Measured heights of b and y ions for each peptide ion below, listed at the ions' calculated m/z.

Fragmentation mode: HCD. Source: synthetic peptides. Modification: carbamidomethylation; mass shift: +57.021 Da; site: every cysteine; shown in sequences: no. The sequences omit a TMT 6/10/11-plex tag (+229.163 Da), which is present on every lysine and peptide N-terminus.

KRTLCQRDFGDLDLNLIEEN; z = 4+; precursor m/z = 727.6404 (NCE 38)
- m=133.061;h=150 (y_1)
- m=262.103;h=25 (y_2)
- m=391.146;h=12 (y_3)
- m=506.298;h=50 (b_8+++)
- m=612.670;h=250 (b_11+++)
- m=650.365;h=25 (b_12+++)
- m=688.707;h=737 (b_13+++)
- m=726.402;h=150 (b_14+++)
- m=758.943;h=50 (b_8++)
- m=764.416;h=1000 (b_15+++)
- m=802.111;h=162 (b_16+++)
- m=882.819;h=12 (b_18+++)
- m=918.501;h=62 (b_11++)
- m=1032.557;h=112 (b_13++)
- m=1089.099;h=25 (b_14++)
- m=1146.120;h=213 (b_15++)
- m=1202.662;h=12 (b_16++)

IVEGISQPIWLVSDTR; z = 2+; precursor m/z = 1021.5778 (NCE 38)
- m=175.119;h=120 (y_1)
- m=276.167;h=1000 (y_2)
- m=343.254;h=520 (b_1)
- m=391.194;h=40 (y_3)
- m=442.323;h=260 (b_2)
- m=478.226;h=50 (y_4)
- m=571.365;h=240 (b_3)
- m=577.294;h=50 (y_5)
- m=628.387;h=270 (b_4)
- m=690.378;h=50 (y_6)
- m=741.471;h=190 (b_5)
- m=828.503;h=140 (b_6)
- m=876.457;h=60 (y_7)
- m=956.561;h=230 (b_7)
- m=989.541;h=10 (y_8)
- m=1053.614;h=20 (b_8)
- m=1086.594;h=160 (y_9)
- m=1166.698;h=100 (b_9)
- m=1214.653;h=40 (y_10)
- m=1301.685;h=120 (y_11)
- m=1352.778;h=30 (b_10)
- m=1414.769;h=20 (y_12)
- m=1471.790;h=100 (y_13)
- m=1600.833;h=50 (y_14)
- m=1699.901;h=80 (y_15)

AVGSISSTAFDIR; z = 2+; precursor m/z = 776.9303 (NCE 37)
- m=175.119;h=220 (y_1)
- m=288.203;h=1000 (y_2)
- m=301.207;h=250 (b_1)
- m=400.276;h=110 (b_2)
- m=403.230;h=20 (y_3)
- m=457.297;h=60 (b_3)
- m=544.329;h=140 (b_4)
- m=621.336;h=10 (y_5)
- m=657.413;h=90 (b_5)
- m=722.383;h=10 (y_6)
- m=744.445;h=60 (b_6)
- m=809.415;h=10 (y_7)
- m=831.477;h=30 (b_7)
- m=896.447;h=30 (y_8)
- m=932.525;h=30 (b_8)
- m=1003.562;h=30 (b_9)
- m=1009.531;h=10 (y_9)
- m=1096.563;h=10 (y_10)
- m=1150.631;h=10 (b_10)
- m=1153.585;h=60 (y_11)
- m=1252.653;h=40 (y_12)
- m=1265.657;h=110 (b_11)
- m=1378.742;h=20 (b_12)

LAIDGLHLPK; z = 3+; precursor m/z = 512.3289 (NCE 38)
- m=237.168;h=50 (y_2++)
- m=343.254;h=50 (b_1)
- m=362.239;h=20 (y_4++)
- m=376.276;h=180 (y_1)
- m=414.291;h=70 (b_2)
- m=473.328;h=1000 (y_2)
- m=475.287;h=150 (b_7++)
- m=527.375;h=40 (b_3)
- m=586.413;h=80 (y_3)
- m=642.402;h=90 (b_4)
- m=699.424;h=200 (b_5)
- m=812.508;h=310 (b_6)
- m=949.567;h=10 (b_7)

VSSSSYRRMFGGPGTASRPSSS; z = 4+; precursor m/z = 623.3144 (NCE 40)
- m=106.050;h=196 (y_1)
- m=193.082;h=177 (y_2)
- m=329.239;h=177 (b_1)
- m=377.167;h=392 (y_4)
- m=384.882;h=137 (b_8+++)
- m=416.271;h=118 (b_2)
- m=473.733;h=118 (y_10++)
- m=496.592;h=118 (b_11+++)
- m=498.769;h=78 (b_7++)
- m=503.303;h=235 (b_3)
- m=515.600;h=196 (b_12+++)
- m=533.268;h=177 (y_5)
- m=547.951;h=78 (b_13+++)
- m=566.958;h=177 (b_14+++)
- m=576.820;h=78 (b_8++)
- m=600.640;h=274 (b_15+++)
- m=605.297;h=157 (y_17+++)
- m=620.300;h=863 (y_6)
- m=624.319;h=255 (b_16+++)
- m=653.330;h=314 (b_17+++)
- m=677.367;h=235 (b_5)
- m=691.337;h=1000 (y_7)
- m=692.329;h=294 (y_20+++)
- m=705.364;h=137 (b_18+++)
- m=721.340;h=177 (y_21+++)
- m=792.385;h=490 (y_8)
- m=840.430;h=98 (b_6)
- m=849.406;h=863 (y_9)
- m=946.459;h=118 (y_10)
- m=979.491;h=157 (b_17++)
- m=1060.502;h=157 (y_12)

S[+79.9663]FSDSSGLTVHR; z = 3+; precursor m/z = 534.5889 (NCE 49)
- m=156.593;h=10 (y_2++)
- m=175.119;h=1000 (y_1)
- m=312.178;h=140 (y_2)
- m=397.169;h=90 (b_1)
- m=411.246;h=110 (y_3)
- m=512.294;h=180 (y_4)
- m=625.378;h=20 (y_5)
- m=682.399;h=60 (y_6)
- m=746.296;h=40 (b_4)
- m=769.432;h=20 (y_7)

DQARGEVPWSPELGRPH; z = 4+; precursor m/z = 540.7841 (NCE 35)
- m=156.077;h=280 (y_1)
- m=253.130;h=100 (y_2)
- m=290.172;h=30 (y_5++)
- m=345.197;h=110 (b_1)
- m=350.701;h=30 (b_4++)
- m=354.693;h=10 (y_6++)
- m=379.211;h=20 (b_5++)
- m=403.219;h=440 (y_7++)
- m=409.231;h=10 (y_3)
- m=443.733;h=580 (b_6++)
- m=446.735;h=40 (y_8++)
- m=466.252;h=310 (y_4)
- m=473.256;h=10 (b_2)
- m=493.267;h=1000 (b_7++)
- m=541.793;h=340 (b_8++)
- m=579.336;h=430 (y_5)
- m=634.833;h=290 (b_9++)
- m=678.349;h=280 (b_10++)
- m=708.379;h=220 (y_6)
- m=791.397;h=40 (b_12++)
- m=805.432;h=300 (y_7)
- m=886.458;h=20 (b_6)
- m=892.464;h=40 (y_8)
- m=985.526;h=30 (b_7)